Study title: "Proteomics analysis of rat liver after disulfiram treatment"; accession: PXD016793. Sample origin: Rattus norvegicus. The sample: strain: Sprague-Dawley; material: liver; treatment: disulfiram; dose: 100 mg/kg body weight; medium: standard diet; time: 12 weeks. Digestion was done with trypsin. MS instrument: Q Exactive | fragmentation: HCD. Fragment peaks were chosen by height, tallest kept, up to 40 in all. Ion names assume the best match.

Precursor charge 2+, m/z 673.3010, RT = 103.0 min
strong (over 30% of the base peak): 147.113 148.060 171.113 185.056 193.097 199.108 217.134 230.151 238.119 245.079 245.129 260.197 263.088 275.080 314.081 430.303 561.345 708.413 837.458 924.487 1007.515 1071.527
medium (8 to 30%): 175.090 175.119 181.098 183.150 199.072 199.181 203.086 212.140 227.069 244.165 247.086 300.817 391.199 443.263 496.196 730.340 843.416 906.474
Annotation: {"y1": 147.113, "y2": 260.197, "y4": 430.303, "y5": 561.345, "y6": 708.413, "y7": 837.458, "y8": 924.487, "y9": 1071.527, "b2": 275.080, "y8-H2O": 906.474, "a2": 247.086}
Potential peptides:
#1 NC[Carbamidomethyl]M[Oxidation]SEFMGLIK [99%]
Modified residues: carbamidomethylation on C2 and oxidation on M3 | Elemental formula: C56H92N14O18S3 | Mass error: -0.1 ppm | Matched intensity: 37% | From protein: Homogentisate 1,2-dioxygenase (Hgd, A6IR88) | Position in protein: 337-347 | Species: Rattus norvegicus | Neutral mass: 1344.587 Da | Residues whose order the peaks leave open: N1-C2, G8-L9